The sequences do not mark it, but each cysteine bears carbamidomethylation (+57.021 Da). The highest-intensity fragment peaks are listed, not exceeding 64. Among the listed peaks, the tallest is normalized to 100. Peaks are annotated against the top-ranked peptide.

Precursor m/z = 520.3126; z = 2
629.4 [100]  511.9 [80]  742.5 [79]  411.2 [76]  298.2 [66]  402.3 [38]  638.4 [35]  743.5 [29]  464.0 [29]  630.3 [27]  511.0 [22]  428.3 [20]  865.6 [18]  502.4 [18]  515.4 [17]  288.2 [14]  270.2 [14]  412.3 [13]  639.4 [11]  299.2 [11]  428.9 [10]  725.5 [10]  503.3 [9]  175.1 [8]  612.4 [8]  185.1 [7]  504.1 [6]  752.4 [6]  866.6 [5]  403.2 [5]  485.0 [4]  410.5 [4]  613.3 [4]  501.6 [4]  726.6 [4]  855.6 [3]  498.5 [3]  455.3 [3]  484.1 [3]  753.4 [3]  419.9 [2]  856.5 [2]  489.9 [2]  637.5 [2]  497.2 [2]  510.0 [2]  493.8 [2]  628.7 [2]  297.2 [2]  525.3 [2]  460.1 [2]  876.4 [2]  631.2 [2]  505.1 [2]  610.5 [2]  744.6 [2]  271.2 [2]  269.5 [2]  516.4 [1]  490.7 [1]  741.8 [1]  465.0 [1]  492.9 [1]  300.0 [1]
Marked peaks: y1 = 175.1 | y2 = 288.2 | y3 = 402.3 | y4 = 515.4 | y5 = 629.4 | y6 = 742.5 | y7 = 855.6 | y7^2 = 428.3 | y8^2 = 464.0 | b2 = 185.1 | b3 = 298.2 | b4 = 411.2 | b5 = 525.3 | b6 = 638.4 | b7 = 752.4 | b8 = 865.6 | y5-NH3 = 612.4 | y6-NH3 = 725.5 | a3 or y2-H2O = 270.2 | y3 isotope = 403.2 | b4 isotope = 412.3 | y4 isotope = 516.4 | y5-NH3 isotope = 613.3 | y5 isotope = 630.3 | b6 isotope = 639.4 | y6-NH3 isotope = 726.6 | y6 isotope = 743.5 | b7 isotope = 753.4 | y7 isotope = 856.5 | b8 isotope = 866.6
Putative peptide: (+42.01)-AALLNLNLR
Confidence: confident
Matched intensity: 75%; Cleavages seen: 8 of 8; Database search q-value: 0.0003; Protein: Uncharacterized protein (CHLRE_16g679164v5, A8JBC2); Taxon: Chlamydomonas reinhardtii

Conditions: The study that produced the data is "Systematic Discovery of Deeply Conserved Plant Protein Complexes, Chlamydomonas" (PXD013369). The sample was obtained from Chlamydomonas reinhardtii. Sample details: run type: fraction series; strain: UTEX 2337 (cell wall-less); material: whole cells; extract: nuclear extract (CelLytic PN kit); method: size exclusion fractionation (BioSep-SEC-s4000), Orbitrap Fusion; fraction: 34. Digestion of the proteins employed trypsin. Fragment tolerance: 0.5 m/z.